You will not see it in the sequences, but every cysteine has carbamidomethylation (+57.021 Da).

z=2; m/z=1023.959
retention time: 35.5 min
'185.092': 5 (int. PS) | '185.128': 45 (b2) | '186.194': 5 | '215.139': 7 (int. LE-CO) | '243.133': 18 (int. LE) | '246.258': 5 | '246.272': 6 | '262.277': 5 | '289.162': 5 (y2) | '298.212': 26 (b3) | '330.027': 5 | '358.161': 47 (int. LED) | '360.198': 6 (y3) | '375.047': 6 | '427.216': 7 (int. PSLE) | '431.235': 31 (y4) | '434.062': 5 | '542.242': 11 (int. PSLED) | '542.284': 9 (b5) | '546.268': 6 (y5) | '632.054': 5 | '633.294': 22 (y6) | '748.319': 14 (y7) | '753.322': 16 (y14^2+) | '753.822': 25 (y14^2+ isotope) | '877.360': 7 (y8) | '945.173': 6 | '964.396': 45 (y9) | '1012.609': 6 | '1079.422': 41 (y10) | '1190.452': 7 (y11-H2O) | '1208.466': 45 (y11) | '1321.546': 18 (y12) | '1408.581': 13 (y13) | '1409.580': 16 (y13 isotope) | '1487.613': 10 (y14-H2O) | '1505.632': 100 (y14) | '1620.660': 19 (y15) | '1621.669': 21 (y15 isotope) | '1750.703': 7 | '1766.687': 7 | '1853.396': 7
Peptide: AILEDPSLEDSEDSDAANR
Confidence: confident, 99%
Mods: none | Formula: C82H131N23O38 | Calculated monoisotopic mass: 2045.9025 Da | Matched intensity: 89% | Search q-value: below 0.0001 | Protein: ER membrane protein (CTHT_0052890, G0SDT1) | Position in protein: 336-354 | Taxon: Chaetomium thermophilum | Measured neutral mass: 2045.903 Da | Order not shown by the fragments: A1-I2, N18-R19

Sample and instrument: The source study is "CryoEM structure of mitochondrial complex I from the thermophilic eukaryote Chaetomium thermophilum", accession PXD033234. Taxonomy: Thermochaetoides thermophila. The sample: material: purified mitochondrial complex I. Digest: trypsin. Fragmentation: HCD; instrument: Orbitrap Fusion Lumos.